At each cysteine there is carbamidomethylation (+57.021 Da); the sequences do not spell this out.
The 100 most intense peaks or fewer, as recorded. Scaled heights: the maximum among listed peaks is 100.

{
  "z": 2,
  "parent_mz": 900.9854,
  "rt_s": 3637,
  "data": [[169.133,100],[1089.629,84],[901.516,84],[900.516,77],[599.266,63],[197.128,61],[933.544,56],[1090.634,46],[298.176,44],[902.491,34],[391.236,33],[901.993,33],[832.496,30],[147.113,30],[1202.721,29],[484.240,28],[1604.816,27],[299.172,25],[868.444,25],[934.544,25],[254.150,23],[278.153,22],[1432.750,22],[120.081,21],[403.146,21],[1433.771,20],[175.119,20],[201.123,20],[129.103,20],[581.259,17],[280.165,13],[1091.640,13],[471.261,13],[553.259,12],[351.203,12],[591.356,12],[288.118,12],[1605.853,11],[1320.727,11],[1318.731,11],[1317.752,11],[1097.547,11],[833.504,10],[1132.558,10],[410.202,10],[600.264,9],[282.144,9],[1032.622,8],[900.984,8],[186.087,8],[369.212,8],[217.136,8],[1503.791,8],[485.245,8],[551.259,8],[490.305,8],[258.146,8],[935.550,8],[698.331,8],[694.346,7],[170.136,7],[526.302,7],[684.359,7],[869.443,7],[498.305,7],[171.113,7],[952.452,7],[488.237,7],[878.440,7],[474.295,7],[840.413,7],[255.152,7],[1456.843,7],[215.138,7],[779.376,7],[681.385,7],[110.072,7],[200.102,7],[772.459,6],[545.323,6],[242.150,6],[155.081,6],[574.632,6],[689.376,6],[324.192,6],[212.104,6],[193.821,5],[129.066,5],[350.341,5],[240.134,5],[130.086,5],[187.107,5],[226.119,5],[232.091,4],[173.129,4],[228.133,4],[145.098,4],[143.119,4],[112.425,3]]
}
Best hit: PVTADDLGVTGALTVLMK - probable, 90%
Modifications: none
Elemental formula: C79H137N19O26S
Theoretical neutral mass: 1799.9703 Da
Precursor mass error: -7.8 ppm
Matched intensity: 59%
Bonds covered: 15 of 17
Organism: Homo sapiens
Ion assignments: 129.07 internal-GA; 129.10 y1-H2O; 130.09 y1-NH3; 143.12 internal-LG-CO; 147.11 y1; 169.13 a2; 170.14 a2+i; 171.11 internal-LG; 173.13 internal-VT-CO; 197.13 b2; 201.12 internal-VT; 215.14 internal-LT; 240.13 internal-GVT-H2O; 242.15 internal-GAL; 258.15 internal-GVT; 278.15 y2; 280.17 b3-H2O; 288.12 internal-TAD; 298.18 b3; 351.20 b4-H2O; 369.21 b4; 391.24 y3; 403.15 internal-TADD; 484.24 b5; 485.25 b5+i; 490.31 y4; 545.32 y11^2; 581.26 b6-H2O; 591.36 y5; 599.27 b6; 600.26 b6+i; 694.35 b7-H2O; 832.50 y8; 833.50 y8+i; 868.44 b9; 869.44 b9+i; 933.54 y9; 934.54 y9+i; 935.55 y9+2i; 1032.62 y10; 1089.63 y11; 1090.63 y11+i; 1091.64 y11+2i; 1097.55 b12; 1202.72 y12; 1317.75 y13; 1503.79 y15

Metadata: Origin (species): Homo sapiens. Peptide fragmentation: HCD.